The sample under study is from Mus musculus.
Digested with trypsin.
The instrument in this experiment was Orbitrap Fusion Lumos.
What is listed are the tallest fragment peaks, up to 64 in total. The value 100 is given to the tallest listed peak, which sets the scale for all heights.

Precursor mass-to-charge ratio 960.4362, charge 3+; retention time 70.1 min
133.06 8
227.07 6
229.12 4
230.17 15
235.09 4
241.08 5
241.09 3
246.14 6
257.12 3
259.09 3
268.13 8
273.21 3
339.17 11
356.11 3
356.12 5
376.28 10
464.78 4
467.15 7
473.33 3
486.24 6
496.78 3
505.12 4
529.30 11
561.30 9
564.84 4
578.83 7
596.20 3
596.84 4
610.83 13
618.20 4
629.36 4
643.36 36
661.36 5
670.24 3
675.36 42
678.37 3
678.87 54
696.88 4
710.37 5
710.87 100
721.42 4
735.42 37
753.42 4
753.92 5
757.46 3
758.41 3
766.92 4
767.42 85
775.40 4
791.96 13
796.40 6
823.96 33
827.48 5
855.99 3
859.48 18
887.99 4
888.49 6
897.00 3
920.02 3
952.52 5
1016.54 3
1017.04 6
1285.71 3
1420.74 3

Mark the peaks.
133.06 = y1+; 246.14 = y2+; 496.78 = b4++; 561.30 = b5++; 610.83 = b6++; 675.36 = b7++; 1420.74 = b8+; 710.87 = b8++; 767.42 = b9++; 823.96 = b10++; 859.48 = b11++; 887.99 = b12++; 1016.54 = b14++; 229.12 = y2-NH3+; 1285.71 = b7-CH4SO+; 758.41 = b9-H2O++; 241.08 = int. EE-H2O; 257.12 = int. AGQ; 259.09 = int. EE; 230.17 = tag ion; 888.49 = b12++ M+1; 1017.04 = b14++ M+1

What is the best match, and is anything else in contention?
(tmt)-M(ox)K(tmt)EEEVEALLAGQEDS(ph)NGC(mmts)IN (99%)

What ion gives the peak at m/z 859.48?
The ion at m/z 859.48 is b11++, corresponding to the first 11 residues (MKEEEVEALLA), charge 2+.